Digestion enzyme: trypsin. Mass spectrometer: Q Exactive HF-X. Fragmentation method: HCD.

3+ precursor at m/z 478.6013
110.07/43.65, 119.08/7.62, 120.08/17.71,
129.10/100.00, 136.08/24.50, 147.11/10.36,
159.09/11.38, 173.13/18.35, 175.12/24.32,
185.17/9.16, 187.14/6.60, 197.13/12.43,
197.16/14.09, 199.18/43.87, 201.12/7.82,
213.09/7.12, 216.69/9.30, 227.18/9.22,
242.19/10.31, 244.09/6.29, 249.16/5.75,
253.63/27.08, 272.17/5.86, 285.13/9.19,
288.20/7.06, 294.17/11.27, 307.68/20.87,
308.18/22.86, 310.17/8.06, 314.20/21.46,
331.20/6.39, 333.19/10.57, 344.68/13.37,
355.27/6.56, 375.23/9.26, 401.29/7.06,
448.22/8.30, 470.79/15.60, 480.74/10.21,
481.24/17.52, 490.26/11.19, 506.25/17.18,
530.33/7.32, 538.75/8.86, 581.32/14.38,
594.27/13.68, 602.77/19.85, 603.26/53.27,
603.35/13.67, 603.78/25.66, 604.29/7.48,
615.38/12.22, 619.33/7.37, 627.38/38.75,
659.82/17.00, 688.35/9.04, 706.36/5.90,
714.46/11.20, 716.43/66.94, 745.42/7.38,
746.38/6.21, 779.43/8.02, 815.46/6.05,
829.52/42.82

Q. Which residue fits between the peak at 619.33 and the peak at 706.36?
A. The peaks are 87.03 apart, matching serine (S) with residue mass 87.03.

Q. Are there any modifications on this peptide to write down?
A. None to report.

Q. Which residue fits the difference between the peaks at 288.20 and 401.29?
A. The gap amounts to 113.09; the matching residue is leucine or isoleucine (L/I) at residue mass 113.08.

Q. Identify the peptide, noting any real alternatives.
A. RHPDLSTPELLR (high, 99%)

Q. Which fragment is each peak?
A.
  110.07 imm H
  627.38 y5
  253.63 b4++
  175.12 y1
  314.20 y5++
  506.25 b4
  344.68 b6-H2O++
  294.17 b2
  688.35 b6-H2O
  310.17 b5++
  619.33 b5
  530.33 y4
  288.20 y2
  401.29 y3
  815.46 y7
  706.36 b6

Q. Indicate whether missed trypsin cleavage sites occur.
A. Missed sites: 1, after R1.